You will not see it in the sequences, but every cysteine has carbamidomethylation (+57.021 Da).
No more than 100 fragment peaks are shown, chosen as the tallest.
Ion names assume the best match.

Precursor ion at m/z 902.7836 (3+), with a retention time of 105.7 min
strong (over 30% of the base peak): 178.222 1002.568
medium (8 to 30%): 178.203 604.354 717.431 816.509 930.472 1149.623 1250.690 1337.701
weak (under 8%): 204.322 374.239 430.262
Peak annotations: {"374.239": "y(3)+ +QVK", "604.354": "y(5)+ +MV", "717.431": "y(6)+ +L", "816.509": "y(7)+ +V", "1002.568": "y(9)+ +GE", "1149.623": "y(10)+ +F", "1250.690": "y(11)+ +T", "1337.701": "y(12)+ +S"}
Leading candidate: TTEQDLK[GG]EYFSTFGEVLMVQVK - 90%
Modified residues: a diglycine remnant of ubiquitin on K7
Elemental formula: C121H188N28O40S
Monoisotopic mass: 2705.3258 Da
Precursor mass error: +1.2 ppm
Matched intensity: 45%
Cleavages seen: 8 of 21
Organism: Homo sapiens
Measured neutral mass: 2705.329 Da

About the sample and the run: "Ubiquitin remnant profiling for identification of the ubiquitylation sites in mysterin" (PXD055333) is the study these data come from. Material from Homo sapiens was analysed. Digest: trypsin. These are HCD spectra acquired on Orbitrap Fusion Lumos.